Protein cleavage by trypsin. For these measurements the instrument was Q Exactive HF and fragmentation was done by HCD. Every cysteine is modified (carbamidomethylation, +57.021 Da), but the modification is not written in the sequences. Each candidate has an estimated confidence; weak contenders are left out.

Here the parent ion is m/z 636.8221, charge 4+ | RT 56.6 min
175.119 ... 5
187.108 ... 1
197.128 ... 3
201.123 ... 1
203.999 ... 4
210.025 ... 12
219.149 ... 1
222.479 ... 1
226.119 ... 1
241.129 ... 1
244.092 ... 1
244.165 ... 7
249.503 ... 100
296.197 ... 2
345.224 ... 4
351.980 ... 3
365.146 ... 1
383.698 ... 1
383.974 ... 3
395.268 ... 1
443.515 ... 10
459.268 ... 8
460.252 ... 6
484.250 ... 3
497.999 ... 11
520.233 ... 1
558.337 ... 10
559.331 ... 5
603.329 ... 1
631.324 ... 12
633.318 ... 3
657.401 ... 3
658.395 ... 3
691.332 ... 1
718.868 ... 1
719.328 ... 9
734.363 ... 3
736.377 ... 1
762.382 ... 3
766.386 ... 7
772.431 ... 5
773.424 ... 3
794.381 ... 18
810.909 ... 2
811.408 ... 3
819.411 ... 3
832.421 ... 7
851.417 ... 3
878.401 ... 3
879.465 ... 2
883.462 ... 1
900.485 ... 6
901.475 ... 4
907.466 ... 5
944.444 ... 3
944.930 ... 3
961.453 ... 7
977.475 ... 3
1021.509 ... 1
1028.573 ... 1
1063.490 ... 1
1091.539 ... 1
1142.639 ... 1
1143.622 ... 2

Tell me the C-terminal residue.
It is arginine (R).

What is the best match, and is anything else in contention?
TRPEFYLNSYMNKQDVVNAVR
Estimated probability: 99%

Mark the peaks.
{"y1": 175.119, "b2-NH3": 241.129, "y3": 345.224, "int(NSY)": 365.146, "y4": 459.268, "b4": 484.250, "y5": 558.337, "b5": 631.324, "y6": 657.401, "y12 2+": 718.868, "y13 2+": 762.382, "a6": 766.386, "y7": 772.431, "b6": 794.381, "y14 2+": 819.411, "b14-NH3 2+": 878.401, "a7": 879.465, "y8-NH3": 883.462, "y8": 900.485, "b7": 907.466, "b15 2+": 944.444, "b8": 1021.509, "y9": 1028.573, "b18-H2O 2+": 1091.539, "y10": 1142.639}

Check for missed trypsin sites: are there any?
Cleavage did not occur after K13; the total is 1.

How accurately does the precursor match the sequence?
m/z (calc) = 636.8220; error = +0.1 ppm.

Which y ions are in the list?
y1, y3, y4, y5, y6, y7, y8, y9, y10, y12, y13 and y14.